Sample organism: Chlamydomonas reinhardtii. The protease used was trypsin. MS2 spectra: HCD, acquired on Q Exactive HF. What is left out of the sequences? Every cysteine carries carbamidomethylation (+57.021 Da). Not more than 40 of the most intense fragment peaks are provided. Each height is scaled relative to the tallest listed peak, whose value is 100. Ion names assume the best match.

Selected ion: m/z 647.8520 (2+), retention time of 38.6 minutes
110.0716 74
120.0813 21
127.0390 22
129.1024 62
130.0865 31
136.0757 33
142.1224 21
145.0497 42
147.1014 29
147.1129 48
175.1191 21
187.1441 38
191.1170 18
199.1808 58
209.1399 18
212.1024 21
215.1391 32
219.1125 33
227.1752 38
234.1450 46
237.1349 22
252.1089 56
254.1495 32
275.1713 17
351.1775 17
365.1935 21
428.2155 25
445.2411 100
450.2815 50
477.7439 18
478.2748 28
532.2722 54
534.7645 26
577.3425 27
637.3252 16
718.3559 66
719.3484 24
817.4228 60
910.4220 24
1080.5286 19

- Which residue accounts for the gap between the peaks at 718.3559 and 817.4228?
  The gap is 99.0669, which matches valine (V), residue mass 99.0684.

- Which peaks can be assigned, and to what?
  Imm-H at 110.0716, y1-H2O at 129.1024, y1-NH3 at 130.0865, y1 at 147.1129, a2 at 199.1808, int. HV-CO at 209.1399, int. PN at 212.1024, b2 at 227.1752, y2 at 234.1450, int. HV at 237.1349, int. NH at 252.1089, int. NHV at 351.1775, int. LNH at 365.1935, y4-NH3 at 428.2155, y4 at 445.2411, a4 at 450.2815, y8++ at 477.7439, b4 at 478.2748, y5 at 532.2722, y9++ at 534.7645, b5 at 577.3425, y6 at 718.3559, y7 at 817.4228

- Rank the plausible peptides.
  ILNHVWSPNSK - 0.99

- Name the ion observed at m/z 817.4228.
  m/z 817.4228 represents y7, namely the last 7 residues (VWSPNSK), charge 1+.

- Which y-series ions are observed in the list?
  y1, y2, y4, y5, y6, y7, y8 and y9.

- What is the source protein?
  Ion transport domain-containing protein (CHLRE_10g434600v5, A0A2K3DA34), residues 530 to 540.